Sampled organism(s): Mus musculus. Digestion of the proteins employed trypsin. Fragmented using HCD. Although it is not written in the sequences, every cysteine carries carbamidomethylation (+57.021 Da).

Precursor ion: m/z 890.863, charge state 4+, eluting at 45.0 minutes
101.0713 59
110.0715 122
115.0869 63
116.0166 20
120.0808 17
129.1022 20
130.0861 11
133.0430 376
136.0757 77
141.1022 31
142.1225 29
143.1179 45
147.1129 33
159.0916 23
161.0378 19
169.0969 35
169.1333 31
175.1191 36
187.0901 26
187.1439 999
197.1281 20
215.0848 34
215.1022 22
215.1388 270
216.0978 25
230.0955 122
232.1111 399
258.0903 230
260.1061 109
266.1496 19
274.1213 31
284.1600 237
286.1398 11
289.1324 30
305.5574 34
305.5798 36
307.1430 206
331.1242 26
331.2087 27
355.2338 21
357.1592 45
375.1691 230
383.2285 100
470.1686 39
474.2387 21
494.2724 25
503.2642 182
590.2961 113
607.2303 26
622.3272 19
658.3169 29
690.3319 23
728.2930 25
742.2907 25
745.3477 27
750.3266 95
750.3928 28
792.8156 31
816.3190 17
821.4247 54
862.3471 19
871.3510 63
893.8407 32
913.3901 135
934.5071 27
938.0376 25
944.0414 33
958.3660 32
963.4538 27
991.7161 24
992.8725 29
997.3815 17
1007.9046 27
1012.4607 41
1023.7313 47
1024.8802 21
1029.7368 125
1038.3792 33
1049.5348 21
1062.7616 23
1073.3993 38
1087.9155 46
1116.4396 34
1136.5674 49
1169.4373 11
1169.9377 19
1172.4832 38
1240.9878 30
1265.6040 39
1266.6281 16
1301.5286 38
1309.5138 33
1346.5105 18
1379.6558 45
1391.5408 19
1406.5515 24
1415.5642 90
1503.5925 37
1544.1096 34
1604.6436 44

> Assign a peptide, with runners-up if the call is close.
TLCVPCPDHSYTDSWHTSDECVYCSPVCK [confident]

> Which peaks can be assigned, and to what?
147.1129 y1, 307.1430 y2, 503.2642 y4, 590.2961 y5, 750.3266 y6, 913.3901 y7, 1012.4607 y8, 1172.4832 y9, 1301.5286 y10, 1503.5925 y12, 1604.6436 y13, 871.3510 y14(2+), 1007.9046 y16(2+), 1240.9878 y20(2+), 1309.5138 y21(2+), 1415.5642 y23(2+), 944.0414 y23(3+), 997.3815 y24(3+), 1544.1096 y25(2+), 1029.7368 y25(3+), 1062.7616 y26(3+), 215.1388 b2, 375.1691 b3, 474.2387 b4, 129.1022 y1-H2O, 130.0861 y1-NH3, 289.1324 y2-H2O, 862.3471 y14-H2O(2+), 1406.5515 y23-H2O(2+), 197.1281 b2-H2O, 357.1592 b3-H2O, 187.1439 a2, 230.0955 PC-CO internal, 232.1111 CV-CO internal, 258.0903 PC internal, 260.1061 CV internal, 266.1496 SPV-H2O internal, 274.1213 LC internal, 284.1600 SPV internal, 470.1686 PCPD internal, 607.2303 PCPDH internal, 110.0715 imm H, 133.0430 imm C(cam), 136.0757 imm Y, 159.0916 imm W
Likely also present: VDATEESDLAQQYGVR [z=2] - 175.1191 y1, 215.1022 b2, 286.1398 b3, 331.2087 y3, 494.2724 y4, 622.3272 y5, 750.3928 y6, 821.4247 y7, 934.5071 y8, 1049.5348 y9, 1136.5674 y10, 1265.6040 y11